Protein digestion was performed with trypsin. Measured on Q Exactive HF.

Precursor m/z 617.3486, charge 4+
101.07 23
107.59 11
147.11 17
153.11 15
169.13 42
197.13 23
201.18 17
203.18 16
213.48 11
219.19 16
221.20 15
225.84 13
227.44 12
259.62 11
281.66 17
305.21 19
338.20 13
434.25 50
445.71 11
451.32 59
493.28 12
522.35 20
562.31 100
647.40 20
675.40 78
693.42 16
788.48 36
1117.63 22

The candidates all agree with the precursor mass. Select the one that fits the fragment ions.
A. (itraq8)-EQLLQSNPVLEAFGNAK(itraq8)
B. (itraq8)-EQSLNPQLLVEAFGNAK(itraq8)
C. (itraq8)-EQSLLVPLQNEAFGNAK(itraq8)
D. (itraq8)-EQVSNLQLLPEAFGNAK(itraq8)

The answer is (itraq8)-EQLLQSNPVLEAFGNAK(itraq8), option A. Tally of matched b and y ions: 7 for A, 5 for B, 5 for C and 5 for D.

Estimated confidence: 0.99
Explained peaks:
y1	451.32
y2	522.35
y4	693.42
b1	434.25
b2	562.31
b3	675.40
b4	788.48
a3	647.40
int(PV-CO)	169.13
int(PV)	197.13
immonium Q	101.07